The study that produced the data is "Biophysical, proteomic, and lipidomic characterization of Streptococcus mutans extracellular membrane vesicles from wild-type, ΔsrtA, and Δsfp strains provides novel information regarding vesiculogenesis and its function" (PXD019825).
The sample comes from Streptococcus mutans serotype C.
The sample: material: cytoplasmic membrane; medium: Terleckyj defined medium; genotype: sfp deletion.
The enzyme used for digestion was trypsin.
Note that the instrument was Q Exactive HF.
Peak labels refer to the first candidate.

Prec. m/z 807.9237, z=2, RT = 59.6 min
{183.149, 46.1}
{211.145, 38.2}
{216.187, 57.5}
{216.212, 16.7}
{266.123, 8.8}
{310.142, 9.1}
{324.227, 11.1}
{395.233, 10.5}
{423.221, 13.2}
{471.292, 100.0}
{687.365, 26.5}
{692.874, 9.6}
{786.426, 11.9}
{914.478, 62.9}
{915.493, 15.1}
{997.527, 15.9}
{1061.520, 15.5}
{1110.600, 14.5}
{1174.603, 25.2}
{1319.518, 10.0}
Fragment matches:
mz,ion
310.142,b3-18
324.227,internal-PII
423.221,b4-18
471.292,y5
687.365,y7
692.874,y14^2+
786.426,y8
914.478,y10
997.527,y11-64
1061.520,y11
1110.600,y12-64
1174.603,y12
Proposed sequence: ETPIIM[+15.9949]GAVTDPVGAK (prob. 0.90)
Mods: oxidation on M6
Calculated mass: 1613.8335 Da
Share of listed intensity explained: 61%
Protein: ABC transporter substrate-binding protein (IGS65_001420, A0AAX1K2Z9)
Protein's organism: Streptococcus mutans
Neutral mass: 1613.833 Da
Stretches of unproven order: E1-T2, P3-I4, G7-A8, T10-D11, P12-K16